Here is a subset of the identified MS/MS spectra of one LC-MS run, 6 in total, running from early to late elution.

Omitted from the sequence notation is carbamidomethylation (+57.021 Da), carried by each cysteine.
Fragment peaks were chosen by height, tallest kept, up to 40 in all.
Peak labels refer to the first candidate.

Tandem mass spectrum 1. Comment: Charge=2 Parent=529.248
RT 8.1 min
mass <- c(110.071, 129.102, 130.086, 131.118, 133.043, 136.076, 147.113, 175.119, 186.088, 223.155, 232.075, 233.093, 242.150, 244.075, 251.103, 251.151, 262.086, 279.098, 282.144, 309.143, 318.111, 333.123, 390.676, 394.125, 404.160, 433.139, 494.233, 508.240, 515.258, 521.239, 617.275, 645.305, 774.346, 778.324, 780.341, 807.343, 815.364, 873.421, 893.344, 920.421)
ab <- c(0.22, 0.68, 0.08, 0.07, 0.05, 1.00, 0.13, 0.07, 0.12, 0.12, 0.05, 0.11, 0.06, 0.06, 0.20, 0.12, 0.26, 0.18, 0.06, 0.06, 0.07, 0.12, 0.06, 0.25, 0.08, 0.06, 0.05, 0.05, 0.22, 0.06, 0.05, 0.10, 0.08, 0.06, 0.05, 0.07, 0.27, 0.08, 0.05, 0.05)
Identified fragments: 147.113 (y1), 807.343 (y6), 920.421 (y7), 251.151 (b2), 617.275 (b5), 309.143 (b5++), 780.341 (b6), 390.676 (b6++), 129.102 (y1-H2O), 130.086 (y1-NH3), 223.155 (a2), 110.071 (immonium H), 136.076 (immonium Y)
Leading candidate: HLNHDYMK
Est. probability: 0.99
Mods: none | Share of listed intensity explained: 48% | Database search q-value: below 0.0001 | Protein's organism: Mus musculus | Order taken from the database: N3-D5

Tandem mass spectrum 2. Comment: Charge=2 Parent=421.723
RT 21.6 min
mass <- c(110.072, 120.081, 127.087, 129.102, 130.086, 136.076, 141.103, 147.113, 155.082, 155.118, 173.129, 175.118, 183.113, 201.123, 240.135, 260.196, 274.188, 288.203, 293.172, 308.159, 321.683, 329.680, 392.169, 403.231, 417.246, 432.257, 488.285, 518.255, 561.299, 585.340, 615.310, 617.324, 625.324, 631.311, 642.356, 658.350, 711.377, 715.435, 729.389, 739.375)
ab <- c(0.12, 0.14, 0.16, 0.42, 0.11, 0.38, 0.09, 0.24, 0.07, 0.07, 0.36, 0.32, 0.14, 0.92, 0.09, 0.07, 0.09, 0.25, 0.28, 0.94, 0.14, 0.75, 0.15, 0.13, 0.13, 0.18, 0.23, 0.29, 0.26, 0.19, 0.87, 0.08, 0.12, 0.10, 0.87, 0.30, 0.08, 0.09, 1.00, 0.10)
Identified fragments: 175.118 (y1), 288.203 (y2), 432.257 (y4), 561.299 (y5), 658.350 (y6), 329.680 (y6++), 729.389 (y7), 711.377 (y7-H2O)
Leading candidate: [Acetyl]-AAPEGSLR
Est. probability: 0.99
Mods: acetylation on the N-terminus | Share of listed intensity explained: 28% | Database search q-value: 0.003 | Protein's organism: Mus musculus | Order taken from the database: G5-S6

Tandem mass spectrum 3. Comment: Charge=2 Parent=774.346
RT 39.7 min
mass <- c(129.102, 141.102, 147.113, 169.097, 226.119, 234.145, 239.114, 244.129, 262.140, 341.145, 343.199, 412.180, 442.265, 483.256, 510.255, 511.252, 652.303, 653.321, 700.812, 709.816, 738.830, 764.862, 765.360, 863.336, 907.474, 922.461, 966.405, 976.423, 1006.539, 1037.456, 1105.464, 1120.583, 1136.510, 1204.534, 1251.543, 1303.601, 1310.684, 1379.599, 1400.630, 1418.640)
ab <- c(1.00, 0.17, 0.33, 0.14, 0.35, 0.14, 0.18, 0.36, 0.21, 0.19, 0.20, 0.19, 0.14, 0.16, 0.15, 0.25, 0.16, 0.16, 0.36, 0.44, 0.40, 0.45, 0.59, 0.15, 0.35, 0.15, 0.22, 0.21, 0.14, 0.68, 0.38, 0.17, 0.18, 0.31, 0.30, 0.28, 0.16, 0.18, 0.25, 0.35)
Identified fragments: 234.145 (y2), 966.405 (y8), 1037.456 (y9), 1136.510 (y10), 1251.543 (y11), 1379.599 (y12), 738.830 (y13++), 169.097 (b2), 412.180 (b4), 511.252 (b5), 141.102 (a2), 483.256 (a5), 341.145 (int PQD)
Leading candidate: APQDVAMEDLEDKS
Est. probability: 0.99
Mods: none | Share of listed intensity explained: 29% | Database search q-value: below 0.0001 | Protein's organism: Mus musculus | Order taken from the database: M7-D12, K13-S14

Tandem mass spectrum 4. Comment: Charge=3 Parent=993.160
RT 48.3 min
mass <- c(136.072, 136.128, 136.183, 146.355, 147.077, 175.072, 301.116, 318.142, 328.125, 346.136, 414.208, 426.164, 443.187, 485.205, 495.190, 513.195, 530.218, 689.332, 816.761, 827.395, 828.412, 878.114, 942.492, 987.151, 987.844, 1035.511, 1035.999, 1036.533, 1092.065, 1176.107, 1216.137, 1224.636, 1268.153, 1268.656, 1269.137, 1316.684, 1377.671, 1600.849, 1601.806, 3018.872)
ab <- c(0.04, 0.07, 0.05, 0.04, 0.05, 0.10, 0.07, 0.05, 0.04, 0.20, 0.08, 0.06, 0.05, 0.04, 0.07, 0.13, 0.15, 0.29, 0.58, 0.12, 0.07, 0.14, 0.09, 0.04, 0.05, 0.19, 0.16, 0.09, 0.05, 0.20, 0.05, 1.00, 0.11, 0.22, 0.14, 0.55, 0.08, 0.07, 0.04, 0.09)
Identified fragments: 827.395 (y9), 414.208 (y9++), 1377.671 (y14), 689.332 (y14++), 942.492 (y19++), 1035.511 (y21++), 1092.065 (y22++), 1176.107 (y24++), 1224.636 (y25++), 1268.153 (y26++), 1316.684 (y27++), 175.072 (b2), 346.136 (b4), 443.187 (b5), 530.218 (b6), 1600.849 (b17), 1216.137 (y25-NH3++), 328.125 (b4-H2O), 426.164 (b5-NH3), 513.195 (b6-NH3), 147.077 (a2), 318.142 (a4), 987.151 (precursor-H2O+++), 1268.656 (y26++ isotope)
Leading candidate: SSGNPSPPALGEGPRPVPPPCVPSGGGAPER
Est. probability: 0.90
Mods: only the fixed ones | Share of listed intensity explained: 70% | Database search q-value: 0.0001 | Protein's organism: Mus musculus | Order taken from the database: G3-N4, P8-A9, G11-E12, G13-V17, P18-V22, P23-R31

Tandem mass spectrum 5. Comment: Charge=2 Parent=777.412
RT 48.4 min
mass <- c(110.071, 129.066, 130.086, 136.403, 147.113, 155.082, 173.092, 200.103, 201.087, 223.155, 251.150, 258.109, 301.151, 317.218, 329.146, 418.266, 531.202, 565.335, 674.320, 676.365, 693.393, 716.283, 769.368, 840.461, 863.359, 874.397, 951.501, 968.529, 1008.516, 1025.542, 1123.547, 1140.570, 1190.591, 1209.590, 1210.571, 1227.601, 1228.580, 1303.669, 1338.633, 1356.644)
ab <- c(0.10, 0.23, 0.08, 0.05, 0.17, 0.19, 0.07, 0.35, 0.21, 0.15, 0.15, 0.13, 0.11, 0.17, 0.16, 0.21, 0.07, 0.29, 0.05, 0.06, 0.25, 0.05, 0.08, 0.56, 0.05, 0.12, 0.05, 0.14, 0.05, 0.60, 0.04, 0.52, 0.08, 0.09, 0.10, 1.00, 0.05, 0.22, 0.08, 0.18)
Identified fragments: 1190.591 (y10), 1303.669 (y11), 251.150 (b2), 1209.590 (b10), 223.155 (a2), 110.071 (immonium H)
Leading candidate: HILQQTLMDEGLR
Est. probability: 0.90
Mods: none | Share of listed intensity explained: 11% | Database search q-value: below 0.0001 | Protein's organism: Mus musculus | Order taken from the database: H1-I2, Q4-E10, G11-R13
Probably co-isolated: AGAESDGQFQFTGIK [z=2] - 129.066 (b2), 147.113 (y1), 200.103 (b3), 317.218 (y3), 329.146 (b4), 418.266 (y4), 531.202 (b6), 565.335 (y5), 693.393 (y6), 716.283 (b8), 840.461 (y7), 863.359 (b9), 1025.542 (y9), 1140.570 (y10), 1227.601 (y11), 1356.644 (y12)

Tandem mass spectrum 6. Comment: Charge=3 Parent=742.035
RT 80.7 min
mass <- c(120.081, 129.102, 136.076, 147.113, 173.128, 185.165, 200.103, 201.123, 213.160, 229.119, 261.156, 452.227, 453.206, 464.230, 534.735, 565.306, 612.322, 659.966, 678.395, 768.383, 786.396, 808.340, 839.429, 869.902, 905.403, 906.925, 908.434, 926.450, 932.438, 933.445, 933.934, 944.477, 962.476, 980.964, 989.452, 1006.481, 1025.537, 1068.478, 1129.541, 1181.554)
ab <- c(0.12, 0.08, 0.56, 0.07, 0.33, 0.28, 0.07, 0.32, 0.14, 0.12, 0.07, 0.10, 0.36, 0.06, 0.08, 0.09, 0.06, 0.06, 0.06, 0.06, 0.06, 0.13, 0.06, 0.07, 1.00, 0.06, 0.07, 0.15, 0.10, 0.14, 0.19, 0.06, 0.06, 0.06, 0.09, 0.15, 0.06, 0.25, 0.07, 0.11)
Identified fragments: 147.113 (y1), 808.340 (y7), 905.403 (y8), 453.206 (y8++), 1068.478 (y9), 534.735 (y9++), 1181.554 (y10), 201.123 (b2), 786.396 (b8), 944.477 (b10), 129.102 (y1-H2O), 768.383 (b8-H2O), 839.429 (b9-H2O), 926.450 (b10-H2O), 1025.537 (b11-H2O), 173.128 (a2), 185.165 (int VL-CO), 213.160 (int VL), 229.119 (int LD), 136.076 (immonium Y)
Leading candidate: SINSVDGLASVLYPGCDTLDK
Est. probability: 0.90
Mods: only the fixed ones | Share of listed intensity explained: 71% | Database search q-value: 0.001 | Protein's organism: Mus musculus | Order taken from the database: S1-I2, N3-L8, A9-S10, G15-D20

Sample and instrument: Species sampled: Mus musculus. The sample: material: primary myoblasts; genotype: floxed control (Tnf flox); time: 2 days differentiation; extract: cytoplasmic protein fraction. The proteins had been digested by trypsin. Data were collected with HCD fragmentation on Orbitrap Exploris 480.